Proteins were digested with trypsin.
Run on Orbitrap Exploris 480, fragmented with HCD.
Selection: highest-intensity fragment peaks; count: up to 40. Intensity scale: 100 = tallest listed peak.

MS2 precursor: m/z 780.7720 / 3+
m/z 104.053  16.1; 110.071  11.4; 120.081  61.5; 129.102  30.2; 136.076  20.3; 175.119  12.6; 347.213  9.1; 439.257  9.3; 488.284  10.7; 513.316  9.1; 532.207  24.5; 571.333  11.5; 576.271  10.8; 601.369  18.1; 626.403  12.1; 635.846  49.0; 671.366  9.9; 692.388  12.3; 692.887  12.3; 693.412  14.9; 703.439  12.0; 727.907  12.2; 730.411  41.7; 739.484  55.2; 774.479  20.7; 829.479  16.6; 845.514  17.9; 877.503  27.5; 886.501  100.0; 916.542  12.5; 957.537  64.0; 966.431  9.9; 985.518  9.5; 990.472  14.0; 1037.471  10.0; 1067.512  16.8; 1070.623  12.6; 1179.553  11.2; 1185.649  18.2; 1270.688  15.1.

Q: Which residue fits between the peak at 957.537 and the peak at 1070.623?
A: The step is 113.086; leucine or isoleucine (L/I) has residue mass 113.084 and matches it.

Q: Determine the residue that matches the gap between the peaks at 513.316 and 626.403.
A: Subtraction gives 113.087, which matches the residue mass of leucine or isoleucine (L/I) (113.084).

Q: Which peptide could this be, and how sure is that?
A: KRLDIIPSTMDLAGVEIELAR
Confidence: confident, 99%
Other contenders: none

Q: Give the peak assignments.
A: y1 at 175.119, y4 at 488.284, y5 at 601.369, y6 at 730.411, y7 at 829.479, y8 at 886.501, y9 at 957.537, y10 at 1070.623, y11 at 1185.649, b4 at 513.316, b5 at 626.403, b6 at 739.484, b11 at 1270.688, b11++ at 635.846, b12++ at 692.388, b13++ at 727.907, int. DIIP at 439.257, int. PSTMD at 532.207, immonium M at 104.053, b12++ 13C at 692.887